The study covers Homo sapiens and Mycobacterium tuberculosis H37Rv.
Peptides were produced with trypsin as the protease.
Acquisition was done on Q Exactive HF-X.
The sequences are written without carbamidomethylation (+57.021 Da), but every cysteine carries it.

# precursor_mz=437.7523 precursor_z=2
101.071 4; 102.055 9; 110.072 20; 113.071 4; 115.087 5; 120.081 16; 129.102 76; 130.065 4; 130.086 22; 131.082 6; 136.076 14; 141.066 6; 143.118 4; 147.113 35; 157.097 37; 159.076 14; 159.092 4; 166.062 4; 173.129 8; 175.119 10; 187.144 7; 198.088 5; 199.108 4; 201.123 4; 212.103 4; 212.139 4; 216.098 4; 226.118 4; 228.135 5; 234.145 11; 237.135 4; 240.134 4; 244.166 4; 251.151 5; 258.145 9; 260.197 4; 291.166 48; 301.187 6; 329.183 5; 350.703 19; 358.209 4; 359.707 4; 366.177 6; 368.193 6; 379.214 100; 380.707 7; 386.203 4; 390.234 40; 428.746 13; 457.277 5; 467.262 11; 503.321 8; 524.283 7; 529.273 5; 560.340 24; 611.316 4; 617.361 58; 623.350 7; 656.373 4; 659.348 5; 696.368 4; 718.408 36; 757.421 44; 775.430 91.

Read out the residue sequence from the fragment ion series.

The 2+ precursor at m/z 437.7523 corresponds to a neutral mass of 873.490 Da.

y series, read from the C-terminus, starting from water plus a proton (19.018):
y1 147.113: +128.095 = K
y2 234.145: +87.032 = S
y3 291.166: +57.021 = G
y4 390.234: +99.068 = V
y5 503.321: +113.087 = L/I
y6 560.340: +57.019 = G
y7 617.361: +57.021 = G
y8 718.408: +101.047 = T
y9 775.430: +57.022 = G
Delta (MH+ - last y): 99.07 = V

Series: b; read from: N-terminus; start: a proton (1.007):
b(n) 157.097: +156.090 = a mass that would fit R, or G + V
b(n) 258.145: +101.048 = T

For the matched peptide, VGTGGIVGSK, the calculated mass is 873.492 Da. The ladders do not distinguish L from I.

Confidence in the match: 0.99
Annotated peaks:
  147.113 y1
  234.145 y2
  291.166 y3
  390.234 y4
  503.321 y5
  560.340 y6
  617.361 y7
  718.408 y8
  359.707 y8(2+)
  775.430 y9
  157.097 b2
  258.145 b3
  130.086 y1-17
  350.703 y8-18(2+)
  757.421 y9-18
  379.214 y9-18(2+)
  240.134 b3-18
  467.262 b6-18
  623.350 b8-18
  129.102 a2
  428.746 prec-18(2+)
  131.082 GT-28 internal
  141.066 GT-18 internal
  159.076 GT internal
  198.088 GTG-18 internal
  216.098 GTG internal
  228.135 GGI internal
  329.183 TGGI internal